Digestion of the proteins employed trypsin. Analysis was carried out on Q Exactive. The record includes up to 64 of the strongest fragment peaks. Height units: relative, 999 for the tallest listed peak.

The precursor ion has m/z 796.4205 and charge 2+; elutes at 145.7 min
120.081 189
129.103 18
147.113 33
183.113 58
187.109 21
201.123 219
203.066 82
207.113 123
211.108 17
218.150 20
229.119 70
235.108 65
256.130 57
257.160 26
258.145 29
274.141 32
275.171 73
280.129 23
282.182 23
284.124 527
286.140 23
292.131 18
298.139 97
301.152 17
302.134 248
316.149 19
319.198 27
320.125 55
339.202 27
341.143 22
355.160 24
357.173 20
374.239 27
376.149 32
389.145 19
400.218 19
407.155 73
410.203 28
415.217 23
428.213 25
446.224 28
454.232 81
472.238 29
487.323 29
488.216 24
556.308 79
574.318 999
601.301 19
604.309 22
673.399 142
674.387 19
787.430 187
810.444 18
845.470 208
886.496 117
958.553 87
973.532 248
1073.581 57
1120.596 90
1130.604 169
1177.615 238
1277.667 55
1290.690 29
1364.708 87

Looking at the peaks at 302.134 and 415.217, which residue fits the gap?
Between the peaks lies a gap of 113.083, matching leucine or isoleucine (L/I), for which the residue mass is 113.084.

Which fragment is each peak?
120.081 [imm(F)]; 129.103 [y1-H2O]; 147.113 [y1]; 187.109 [internal SV]; 201.123 [y2-NH3]; 203.066 [b2]; 207.113 [internal FS-CO]; 218.150 [y2]; 235.108 [internal FS]; 256.130 [internal PGT]; 274.141 [a3]; 284.124 [b3-H2O]; 292.131 [internal GFS]; 301.152 [internal SVN]; 302.134 [b3]; 319.198 [y3]; 357.173 [internal PGTT]; 400.218 [internal SVNV]; 415.217 [b4]; 428.213 [internal PGTTA]; 454.232 [b5-H2O]; 472.238 [b5]; 556.308 [y6-H2O]; 574.318 [y6]; 601.301 [b6-H2O]; 787.430 [y8]; 886.496 [y9]; 973.532 [y10]; 1120.596 [y11]; 1177.615 [y12]; 1290.690 [y13]

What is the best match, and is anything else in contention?
DSVLGFSVNVPGTTAK
Estimated probability: 99%

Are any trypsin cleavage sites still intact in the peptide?
It has none.

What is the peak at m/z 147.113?
That's y1 at m/z 147.113, in other words the last residue (K), charge 1+.

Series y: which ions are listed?
y1, y2, y3, y6, y8, y9, y10, y11, y12 and y13.